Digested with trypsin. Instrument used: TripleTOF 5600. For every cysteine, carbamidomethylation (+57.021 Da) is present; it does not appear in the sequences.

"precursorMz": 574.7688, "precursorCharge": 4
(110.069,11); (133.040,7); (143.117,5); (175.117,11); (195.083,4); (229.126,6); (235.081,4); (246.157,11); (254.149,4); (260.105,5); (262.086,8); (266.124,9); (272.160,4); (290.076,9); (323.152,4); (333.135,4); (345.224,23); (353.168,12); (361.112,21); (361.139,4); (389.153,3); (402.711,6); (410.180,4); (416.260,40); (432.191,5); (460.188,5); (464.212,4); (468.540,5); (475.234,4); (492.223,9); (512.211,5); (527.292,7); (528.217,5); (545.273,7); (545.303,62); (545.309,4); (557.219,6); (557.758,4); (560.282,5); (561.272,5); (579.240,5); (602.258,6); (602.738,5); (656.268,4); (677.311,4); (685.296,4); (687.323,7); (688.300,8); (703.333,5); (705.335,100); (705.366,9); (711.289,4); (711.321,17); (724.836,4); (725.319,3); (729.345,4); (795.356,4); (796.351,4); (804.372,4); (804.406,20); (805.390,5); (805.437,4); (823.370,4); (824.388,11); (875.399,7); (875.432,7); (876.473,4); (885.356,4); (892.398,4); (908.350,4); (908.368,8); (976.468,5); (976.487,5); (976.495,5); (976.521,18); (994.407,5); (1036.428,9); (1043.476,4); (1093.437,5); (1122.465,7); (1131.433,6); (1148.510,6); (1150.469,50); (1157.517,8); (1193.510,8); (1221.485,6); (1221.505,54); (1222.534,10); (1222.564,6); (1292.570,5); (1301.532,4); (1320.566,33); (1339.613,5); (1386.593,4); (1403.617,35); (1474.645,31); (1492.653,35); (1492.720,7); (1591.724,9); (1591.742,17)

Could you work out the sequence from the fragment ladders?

A neutral mass of 2295.046 Da follows from the precursor at m/z 574.7688 with charge 4+.

Take water plus a proton (19.018) as the start and read the y series from the C-terminus:
y1 175.117: +156.099 = R
y2 246.157: +71.040 = A
y3 345.224: +99.067 = V
y4 416.260: +71.036 = A
y5 545.303: +129.043 = E
y6 705.335: +160.032 = C(+57.02)
y7 804.406: +99.071 = V
y8 875.432: +71.026 = A
y9 976.487: +101.055 = T
Spacing between the final y ion and MH+: 1319.57 = residues left unassigned

b ladder from the N-terminus, baseline proton = 1.007:
b(n) 266.124: +265.117 = a gap that could be H + Q
b(n) 323.152: +57.028 = G
b(n) 410.180: +87.028 = S
b(n) 557.219: +147.039 = M(+15.99)
b(n) 908.368: +351.149 = residues left unassigned
b(n) 1036.428: +128.060 = Q
b(n) 1150.469: +114.041 = N
b(n) 1221.505: +71.036 = A
b(n) 1320.566: +99.061 = V
b(n) 1492.653: +172.087 = a gap that could be A + T
b(n) 1591.724: +99.071 = V

Result: <265.117>GSM[Oxidation]<351.149>QNAVTAVCEAVAR, incomplete where a mass is shown.

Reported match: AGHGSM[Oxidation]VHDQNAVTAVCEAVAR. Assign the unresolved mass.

265.117 = AGH (calculated 265.117)
351.149 = VHD (calculated 351.154)
Calculated mass 2295.048 Da; observed 2295.046 Da.

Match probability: 99%
Identified fragments:
- 110.069: imm(H)
- 175.117: y1
- 229.126: y2-17
- 246.157: y2
- 254.149: int(AVT-18)
- 260.105: int(VC)
- 266.124: b3
- 272.160: int(AVT)
- 323.152: b4
- 345.224: y3
- 353.168: y6^2
- 402.711: y7^2
- 410.180: b5
- 416.260: y4
- 432.191: int(TAVC)
- 460.188: int(AVCE)
- 527.292: y5-18
- 545.303: y5
- 557.219: b6
- 602.258: b12-18^2
- 602.738: b12-17^2
- 687.323: y6-18
- 688.300: y6-17
- 705.335: y6
- 711.321: b14^2
- 729.345: b8-64
- 804.406: y7
- 875.432: y8
- 908.368: b9
- 976.487: y9
- 1036.428: b10
- 1150.469: b11
- 1193.510: a12
- 1221.505: b12
- 1292.570: a13
- 1320.566: b13
- 1403.617: b14-18
- 1474.645: b15-18
- 1492.653: b15
- 1591.724: b16